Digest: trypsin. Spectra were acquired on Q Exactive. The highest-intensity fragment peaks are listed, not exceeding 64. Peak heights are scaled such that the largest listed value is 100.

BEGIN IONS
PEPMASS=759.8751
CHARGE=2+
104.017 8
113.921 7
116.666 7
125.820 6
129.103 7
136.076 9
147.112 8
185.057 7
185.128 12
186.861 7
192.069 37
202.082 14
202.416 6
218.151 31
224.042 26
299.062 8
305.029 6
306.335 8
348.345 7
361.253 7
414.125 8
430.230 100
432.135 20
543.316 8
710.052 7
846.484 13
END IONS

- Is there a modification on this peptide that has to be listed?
  No.

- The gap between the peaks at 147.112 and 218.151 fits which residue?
  For a gap of 71.039, the match is alanine (A), with residue mass 71.037.

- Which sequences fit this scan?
  SNDDLQGFVIPDAK, 99%

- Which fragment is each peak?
  - y1-H2O, 129.103
- y1, 147.112
- b2-NH3, 185.057
- b2, 202.082
- y2, 218.151
- b4-H2O, 414.125
- y4, 430.230
- b4, 432.135
- y5, 543.316
- y8, 846.484

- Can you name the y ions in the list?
  y1, y2, y4, y5 and y8.

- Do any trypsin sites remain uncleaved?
  Zero missed sites.